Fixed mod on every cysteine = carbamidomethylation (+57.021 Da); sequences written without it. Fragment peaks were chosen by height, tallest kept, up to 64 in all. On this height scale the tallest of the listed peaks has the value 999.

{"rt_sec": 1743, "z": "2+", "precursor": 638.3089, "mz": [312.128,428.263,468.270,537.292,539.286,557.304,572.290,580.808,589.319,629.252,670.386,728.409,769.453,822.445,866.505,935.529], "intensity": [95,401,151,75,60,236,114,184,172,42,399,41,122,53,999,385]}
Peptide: NQS[+79.9663]PVLEPVGR
Conf.: very strong
Lower-ranked matches: none
Formula: C51H87N16O20P
Calculated monoisotopic mass: 1274.6020 Da
Mass error: +1.0 ppm
Explained intensity: 89%
Backbone bonds with an ion: 5 of 10
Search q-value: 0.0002
Protein: Ribosomal protein S6 kinase alpha-3 (RPS6KA3, P51812)
Position in protein: 713-723
Neutral mass: 1274.603 Da
Ions assigned: 428.26 y4, 557.30 y5, 670.39 y6, 769.45 y7, 866.51 y8, 539.29 y5-H2O, 935.53 y9-H3PO4, 468.27 y9-H3PO4++, 572.29 y10-H2O++, 312.13 b3-H3PO4, 589.32 prec-H3PO4++

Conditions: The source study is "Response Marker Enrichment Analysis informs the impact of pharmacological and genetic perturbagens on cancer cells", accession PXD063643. Organism(s): Homo sapiens. This study builds and validates an enrichment method, Response Marker Enrichment Analysis, for inferring the effects of drugs on cancer cells from proteomics data. In this phosphoproteomics set, three acute myeloid leukaemia cell lines (P31/FUJ, MV4-11, HL-60) were treated with cytarabine for 2, 6 or 24 hours or left as controls, in triplicate, to build compound activity marker signatures. Sample details: strain: P31/FUJ; material: acute myeloid leukaemia cell line cells; health: acute myeloid leukaemia; treatment: cytarabine; dose: 2 µM; time: 24 h; extract: phosphopeptide enrichment (TiO2). Proteins were cut into peptides with trypsin. The instrument in this experiment was Q Exactive.